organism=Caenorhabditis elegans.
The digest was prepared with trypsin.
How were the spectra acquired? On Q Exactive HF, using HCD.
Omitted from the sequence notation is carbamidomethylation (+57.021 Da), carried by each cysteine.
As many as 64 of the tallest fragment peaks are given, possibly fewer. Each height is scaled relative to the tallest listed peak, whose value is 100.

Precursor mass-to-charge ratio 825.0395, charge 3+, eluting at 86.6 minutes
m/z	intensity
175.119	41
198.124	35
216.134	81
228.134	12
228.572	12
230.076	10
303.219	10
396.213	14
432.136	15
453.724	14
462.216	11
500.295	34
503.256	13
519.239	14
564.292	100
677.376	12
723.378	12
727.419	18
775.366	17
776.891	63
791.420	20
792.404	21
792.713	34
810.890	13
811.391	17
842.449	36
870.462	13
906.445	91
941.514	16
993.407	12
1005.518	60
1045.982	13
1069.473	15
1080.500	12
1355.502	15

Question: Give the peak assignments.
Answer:
175.119,y1+
198.124,b2-H2O+
216.134,b2+
228.134,int(NL)
230.076,int(ND)
396.213,y7++
432.136,int(SNDD)
453.724,y8++
500.295,y5-CH4SO+
503.256,y9++
564.292,y5+
677.376,y6+
727.419,y7-CH4SO+
775.366,y14++
791.420,y7+
810.890,y15++
811.391,y15++ isotope
842.449,y8-CH4SO+
906.445,y8+
941.514,y9-CH4SO+
993.407,b9-H2O+
1005.518,y9+
1045.982,y19++
1080.500,y20-H3PO4++
1355.502,b12+

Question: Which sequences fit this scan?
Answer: SKS(ph)DQNLASNDDIVDNLGGM(ox)KR, 0.98

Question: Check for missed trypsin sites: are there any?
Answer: 2, namely after K2 and K21.

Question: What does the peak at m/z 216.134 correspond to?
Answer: The ion observed at m/z 216.134 is b2+. It represents the first 2 residues (SK), charge 1+.

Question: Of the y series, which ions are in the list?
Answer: y1, y5, y6, y7, y8, y9, y14, y15 and y19.